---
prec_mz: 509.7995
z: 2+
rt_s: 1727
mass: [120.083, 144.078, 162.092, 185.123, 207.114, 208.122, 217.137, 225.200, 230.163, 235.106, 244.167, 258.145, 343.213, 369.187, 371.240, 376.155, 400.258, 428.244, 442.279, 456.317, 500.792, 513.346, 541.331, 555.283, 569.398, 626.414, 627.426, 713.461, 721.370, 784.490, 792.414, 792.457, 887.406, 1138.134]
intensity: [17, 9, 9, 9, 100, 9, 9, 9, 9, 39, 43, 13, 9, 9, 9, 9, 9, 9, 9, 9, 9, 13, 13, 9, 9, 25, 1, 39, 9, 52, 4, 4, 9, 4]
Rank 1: SFASGILVPK
Certainty: secure, 99%
Calculated monoisotopic mass: 1017.5859 Da
Precursor error: -1.4 ppm
Share of listed intensity explained: 65%
Backbone bonds with an ion: 6 of 9
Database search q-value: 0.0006
Peak identities: 207.114: a2 | 784.490: y8 | 244.167: y2 | 713.461: y7 | 235.106: b2 | 626.414: y6 | 120.083: imm F | 258.145: int(SGI) | 456.317: y4 | 500.792: p-H2O^2 | 569.398: y5

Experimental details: Species sampled: Cicer arietinum. Phosphoproteome study of chickpea seeds across three sequential developmental phases (nutrient synthesis, accumulation and utilization), spanning the photoheterotrophic developing seed to mature and germinating seeds. TiO2-enriched phosphopeptides from each phase were analysed in triplicate. The digest was prepared with trypsin. MS instrument: TripleTOF 6600.